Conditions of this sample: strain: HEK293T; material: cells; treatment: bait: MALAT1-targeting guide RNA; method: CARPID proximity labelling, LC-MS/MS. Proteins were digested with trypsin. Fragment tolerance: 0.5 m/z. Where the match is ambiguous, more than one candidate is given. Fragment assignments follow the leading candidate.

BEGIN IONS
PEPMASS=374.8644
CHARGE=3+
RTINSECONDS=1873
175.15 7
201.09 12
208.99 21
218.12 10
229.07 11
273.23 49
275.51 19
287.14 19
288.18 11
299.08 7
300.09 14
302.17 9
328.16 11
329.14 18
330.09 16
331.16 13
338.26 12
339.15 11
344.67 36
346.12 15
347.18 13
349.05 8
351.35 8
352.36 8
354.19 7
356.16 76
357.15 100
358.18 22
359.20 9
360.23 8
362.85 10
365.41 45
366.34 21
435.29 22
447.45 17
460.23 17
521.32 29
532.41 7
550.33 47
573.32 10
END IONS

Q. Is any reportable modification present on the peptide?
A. No, none.

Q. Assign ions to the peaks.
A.
m/z 175.15: y(1)+
m/z 435.29: y(3)+
m/z 550.33: y(4)+
m/z 460.23: b(4)+
m/z 573.32: b(5)+
m/z 287.14: b(5)++
m/z 344.67: b(6)++

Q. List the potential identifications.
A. DKDTLDFIR
Assignment confidence: very high

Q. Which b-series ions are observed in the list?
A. b4, b5 and b6.